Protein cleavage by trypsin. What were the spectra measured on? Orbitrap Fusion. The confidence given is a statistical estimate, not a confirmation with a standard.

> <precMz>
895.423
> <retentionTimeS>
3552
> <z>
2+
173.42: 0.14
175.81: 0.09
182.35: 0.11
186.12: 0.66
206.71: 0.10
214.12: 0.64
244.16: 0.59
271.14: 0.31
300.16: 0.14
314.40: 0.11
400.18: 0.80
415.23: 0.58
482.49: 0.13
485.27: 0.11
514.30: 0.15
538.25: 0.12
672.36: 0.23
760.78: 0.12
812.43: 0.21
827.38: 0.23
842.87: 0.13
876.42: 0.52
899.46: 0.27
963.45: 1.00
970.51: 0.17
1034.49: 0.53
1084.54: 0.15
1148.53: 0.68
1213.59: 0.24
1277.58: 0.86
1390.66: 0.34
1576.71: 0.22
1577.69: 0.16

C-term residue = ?
K = lysine.

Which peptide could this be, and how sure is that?
NVGEIENASGM[Oxidation]GTVGNPK, 0.99

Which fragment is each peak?
| m/z | ion |
|---|---|
| 186.12 | a2 |
| 214.12 | b2 |
| 244.16 | y2 |
| 271.14 | b3 |
| 300.16 | GEI internal |
| 400.18 | b4 |
| 415.23 | y4 |
| 514.30 | y5 |
| 672.36 | y7 |
| 827.38 | b8 |
| 876.42 | y9 |
| 963.45 | y10 |
| 1034.49 | y11 |
| 1084.54 | y12-64 |
| 1148.53 | y12 |
| 1277.58 | y13 |
| 1390.66 | y14 |
| 1576.71 | y16 |

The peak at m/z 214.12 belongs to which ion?
m/z 214.12 is identified as b2, representing the first 2 residues (NV), charge 1+.